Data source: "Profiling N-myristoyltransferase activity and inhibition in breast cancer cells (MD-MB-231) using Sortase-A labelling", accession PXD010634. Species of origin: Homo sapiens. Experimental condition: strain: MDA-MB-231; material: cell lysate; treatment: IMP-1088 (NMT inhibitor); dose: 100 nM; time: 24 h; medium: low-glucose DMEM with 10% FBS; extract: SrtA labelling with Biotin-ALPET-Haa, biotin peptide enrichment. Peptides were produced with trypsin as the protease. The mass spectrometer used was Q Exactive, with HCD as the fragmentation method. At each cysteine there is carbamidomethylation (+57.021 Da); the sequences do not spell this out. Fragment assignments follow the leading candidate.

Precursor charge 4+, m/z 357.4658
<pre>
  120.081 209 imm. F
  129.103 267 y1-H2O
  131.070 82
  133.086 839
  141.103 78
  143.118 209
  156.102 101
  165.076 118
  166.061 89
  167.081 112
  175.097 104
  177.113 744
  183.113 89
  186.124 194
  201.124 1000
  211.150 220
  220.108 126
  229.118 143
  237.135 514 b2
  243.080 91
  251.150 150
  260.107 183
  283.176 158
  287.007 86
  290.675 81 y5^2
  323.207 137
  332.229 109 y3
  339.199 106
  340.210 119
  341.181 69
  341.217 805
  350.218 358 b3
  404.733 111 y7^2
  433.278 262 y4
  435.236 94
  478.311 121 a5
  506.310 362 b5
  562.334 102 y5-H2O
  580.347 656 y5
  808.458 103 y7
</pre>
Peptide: VHLVGIDIFTGKK
Match confidence: near certain
Formula: C67H111N17O17
Calculated monoisotopic mass: 1425.8344 Da
Intensity explained: 34%
Observed mass: 1425.834 Da
Order not fixed by the main ion series: V1-H2, V4-G5, D7-I8, G11-K13